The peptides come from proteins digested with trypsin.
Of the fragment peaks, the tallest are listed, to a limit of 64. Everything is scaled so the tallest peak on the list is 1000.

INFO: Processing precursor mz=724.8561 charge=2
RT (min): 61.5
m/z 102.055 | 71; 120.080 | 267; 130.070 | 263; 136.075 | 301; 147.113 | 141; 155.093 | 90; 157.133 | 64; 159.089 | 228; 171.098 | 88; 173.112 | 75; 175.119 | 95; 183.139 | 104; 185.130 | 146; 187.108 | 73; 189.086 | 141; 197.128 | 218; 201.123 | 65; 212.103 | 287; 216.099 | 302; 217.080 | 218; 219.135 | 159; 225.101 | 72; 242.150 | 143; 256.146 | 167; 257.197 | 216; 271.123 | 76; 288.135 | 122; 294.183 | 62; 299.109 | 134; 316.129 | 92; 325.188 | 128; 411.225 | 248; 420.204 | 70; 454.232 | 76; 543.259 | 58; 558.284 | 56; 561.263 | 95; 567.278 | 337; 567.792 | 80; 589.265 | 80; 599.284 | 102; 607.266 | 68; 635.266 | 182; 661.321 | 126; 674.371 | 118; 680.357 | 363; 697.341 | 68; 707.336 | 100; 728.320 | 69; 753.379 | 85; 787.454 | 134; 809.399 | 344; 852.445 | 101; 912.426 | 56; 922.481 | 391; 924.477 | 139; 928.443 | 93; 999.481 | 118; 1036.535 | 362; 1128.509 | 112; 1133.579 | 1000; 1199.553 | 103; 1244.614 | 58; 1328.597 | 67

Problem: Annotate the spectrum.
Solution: 175.119 (y1), 420.204 (y3), 567.278 (y4), 680.357 (y5), 809.399 (y6), 922.481 (y7), 1036.535 (y8), 1133.579 (y9), 316.129 (b2), 558.284 (y9-H2O++), 1244.614 (y10-H2O), 288.135 (a2), 325.188 (int PNL), 454.232 (int EPNL), 102.055 (imm. E), 120.080 (imm. F), 159.089 (imm. W)

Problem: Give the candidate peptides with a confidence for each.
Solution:
1) WEPNLELFMNR - near certain, 99%